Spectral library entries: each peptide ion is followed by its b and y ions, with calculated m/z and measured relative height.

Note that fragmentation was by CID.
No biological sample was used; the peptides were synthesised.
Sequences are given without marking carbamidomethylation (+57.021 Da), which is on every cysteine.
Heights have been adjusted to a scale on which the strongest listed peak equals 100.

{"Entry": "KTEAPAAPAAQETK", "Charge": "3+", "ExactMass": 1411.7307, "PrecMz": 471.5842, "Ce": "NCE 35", "ions": [[1054.553, 1, "y(11)"], [983.516, 1, "y(10)"], [908.484, 1, "b(10)"], [886.463, 1, "y(9)"], [837.446, 1, "b(9)"], [815.426, 1, "y(8)"], [744.389, 19, "y(7)"], [669.357, 54, "b(7)"], [647.336, 4, "y(6)"], [642.825, 1, "y(13) 2+"], [633.820, 2, "b(13) 2+"], [598.320, 15, "b(6)"], [583.296, 2, "b(12) 2+"], [576.299, 6, "y(5)"], [527.780, 1, "y(11) 2+"], [527.282, 1, "b(5)"], [518.775, 1, "b(11) 2+"], [505.262, 3, "y(4)"], [492.261, 1, "y(10) 2+"], [454.745, 4, "b(10) 2+"], [430.230, 2, "b(4)"], [419.227, 5, "b(9) 2+"], [408.217, 8, "y(8) 2+"], [383.708, 4, "b(8) 2+"], [377.203, 1, "y(3)"], [372.698, 100, "y(7) 2+"], [359.193, 1, "b(3)"], [335.182, 9, "b(7) 2+"], [299.663, 2, "b(6) 2+"], [288.653, 1, "y(5) 2+"], [264.145, 1, "b(5) 2+"], [253.134, 1, "y(4) 2+"], [248.160, 2, "y(2)"], [230.150, 1, "b(2)"], [147.113, 1, "y(1)"]]}

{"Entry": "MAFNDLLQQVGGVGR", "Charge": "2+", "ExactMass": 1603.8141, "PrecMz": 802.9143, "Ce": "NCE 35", "ions": [[1473.781, 1, "y(14)"], [1430.710, 8, "b(14)"], [1402.744, 2, "y(13)"], [1373.688, 61, "b(13)"], [1274.620, 9, "b(12)"], [1255.675, 11, "y(12)"], [1217.598, 19, "b(11)"], [1160.577, 59, "b(10)"], [1141.632, 11, "y(11)"], [1061.508, 21, "b(9)"], [1026.605, 21, "y(10)"], [933.450, 20, "b(8)"], [913.521, 49, "y(9)"], [805.391, 1, "b(7)"], [800.437, 1, "y(8)"], [737.394, 4, "y(14) 2+"], [692.307, 16, "b(6)"], [672.379, 57, "y(7)"], [628.341, 5, "y(12) 2+"], [579.223, 13, "b(5)"], [571.320, 1, "y(11) 2+"], [544.320, 55, "y(6)"], [513.806, 1, "y(10) 2+"], [464.196, 4, "b(4)"], [457.264, 1, "y(9) 2+"], [445.252, 100, "y(5)"], [388.230, 24, "y(4)"], [350.153, 4, "b(3)"], [331.209, 7, "y(3)"], [232.140, 13, "y(2)"]]}

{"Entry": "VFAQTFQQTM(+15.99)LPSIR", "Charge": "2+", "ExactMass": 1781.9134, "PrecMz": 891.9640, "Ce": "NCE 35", "ions": [[1608.809, 9, "b(14)"], [1536.784, 1, "y(13)"], [1495.725, 1, "b(13)"], [1465.747, 1, "y(12)"], [1408.693, 2, "b(12)"], [1337.688, 16, "y(11)"], [1311.640, 59, "b(11)"], [1236.641, 20, "y(10)"], [1198.556, 16, "b(10)"], [1089.572, 32, "y(9)"], [1051.521, 5, "b(9)"], [961.514, 23, "y(8)"], [950.473, 9, "b(8)"], [842.430, 3, "y(14) 2+"], [833.455, 30, "y(7)"], [822.414, 8, "b(7)"], [733.377, 12, "y(12) 2+"], [732.407, 15, "y(6)"], [694.356, 8, "b(6)"], [669.348, 2, "y(11) 2+"], [585.372, 35, "y(5)"], [547.287, 3, "b(5)"], [545.290, 1, "y(9) 2+"], [481.260, 1, "y(8) 2+"], [472.288, 100, "y(4)"], [446.240, 3, "b(4)"], [417.231, 1, "y(7) 2+"], [375.235, 3, "y(3)"], [318.181, 1, "b(3)"], [288.203, 1, "y(2)"], [247.144, 1, "b(2)"]]}

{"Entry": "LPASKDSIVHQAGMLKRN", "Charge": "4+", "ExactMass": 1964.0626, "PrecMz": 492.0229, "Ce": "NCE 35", "ions": [[917.499, 1, "y(8)"], [911.520, 1, "b(9)"], [877.970, 1, "y(16) 2+"], [842.452, 3, "y(15) 2+"], [812.451, 2, "b(8)"], [789.440, 2, "y(7)"], [774.914, 1, "b(15) 2+"], [734.888, 8, "y(13) 2+"], [718.403, 5, "y(6)"], [718.372, 5, "b(14) 2+"], [699.367, 1, "b(7)"], [677.375, 4, "y(12) 2+"], [661.381, 2, "y(5)"], [652.852, 3, "b(13) 2+"], [633.859, 2, "y(11) 2+"], [624.341, 4, "b(12) 2+"], [618.000, 45, "y(17) 3+"], [612.335, 24, "b(6)"], [588.822, 7, "b(11) 2+"], [585.649, 100, "y(16) 3+"], [577.317, 25, "y(10) 2+"], [561.970, 9, "y(15) 3+"], [532.959, 9, "y(14) 3+"], [530.341, 2, "y(4)"], [527.782, 21, "y(9) 2+"], [524.793, 3, "b(10) 2+"], [497.308, 1, "b(5)"], [479.250, 7, "b(14) 3+"], [459.253, 17, "y(8) 2+"], [456.263, 2, "b(9) 2+"], [451.919, 11, "y(12) 3+"], [435.570, 4, "b(13) 3+"], [422.908, 3, "y(11) 3+"], [417.257, 4, "y(3)"], [416.563, 1, "b(12) 3+"], [406.729, 2, "b(8) 2+"], [395.224, 2, "y(7) 2+"], [392.884, 4, "b(11) 3+"], [369.213, 1, "b(4)"], [359.705, 1, "y(6) 2+"], [352.191, 11, "y(9) 3+"], [350.198, 1, "b(10) 3+"], [350.187, 1, "b(7) 2+"], [331.194, 1, "y(5) 2+"], [306.671, 1, "b(6) 2+"], [306.504, 1, "y(8) 3+"], [289.162, 1, "y(2)"], [282.181, 1, "b(3)"], [265.674, 1, "y(4) 2+"], [249.158, 1, "b(5) 2+"], [240.139, 1, "y(6) 3+"], [221.132, 1, "y(5) 3+"], [211.144, 2, "b(2)"], [209.132, 1, "y(3) 2+"]]}